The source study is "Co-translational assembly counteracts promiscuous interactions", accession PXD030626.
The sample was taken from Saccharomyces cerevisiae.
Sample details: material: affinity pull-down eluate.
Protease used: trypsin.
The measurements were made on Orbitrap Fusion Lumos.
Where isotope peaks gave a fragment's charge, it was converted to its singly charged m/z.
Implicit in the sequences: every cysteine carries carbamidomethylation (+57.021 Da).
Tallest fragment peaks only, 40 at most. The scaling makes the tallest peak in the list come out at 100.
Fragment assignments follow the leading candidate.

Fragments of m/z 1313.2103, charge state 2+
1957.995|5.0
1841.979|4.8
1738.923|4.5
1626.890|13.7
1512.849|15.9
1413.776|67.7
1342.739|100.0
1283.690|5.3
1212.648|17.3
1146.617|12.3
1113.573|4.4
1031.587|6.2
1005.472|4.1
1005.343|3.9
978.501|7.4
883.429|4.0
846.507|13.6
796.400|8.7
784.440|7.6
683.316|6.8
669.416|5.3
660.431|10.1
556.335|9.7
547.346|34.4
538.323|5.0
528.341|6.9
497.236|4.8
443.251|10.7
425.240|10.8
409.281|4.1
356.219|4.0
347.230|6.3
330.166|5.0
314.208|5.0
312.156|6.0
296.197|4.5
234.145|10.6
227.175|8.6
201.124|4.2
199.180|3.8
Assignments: {"234.145": "y2", "347.230": "y3", "547.346": "y5", "660.431": "y6", "846.507": "y7", "1031.587": "y9", "1146.617": "y10", "1342.739": "y12", "1413.776": "y13", "1512.849": "y14", "1626.890": "y15", "1841.979": "y17", "227.175": "b2", "356.219": "b3", "443.251": "b4", "556.335": "b5", "669.416": "b6", "784.440": "b7", "1113.573": "b10", "1212.648": "b11", "1283.690": "b12", "425.240": "b4-H2O", "538.323": "b5-H2O", "199.180": "a2", "528.341": "a5", "201.124": "internal SL", "296.197": "internal SLL-H2O", "312.156": "internal PVD", "314.208": "internal SLL", "330.166": "internal LES", "497.236": "internal PVDNA", "683.316": "internal PVDNAW"}
Ranking:
1) LLESLLDSQNVAPVDNAWISLISK | 99%
Mods: none
Calculated mass: 2624.4061 Da
Matched intensity: 91%
Residues the ladder does not order: S8-Q9, P13-V14, N16-A17, S20-L21, S23-K24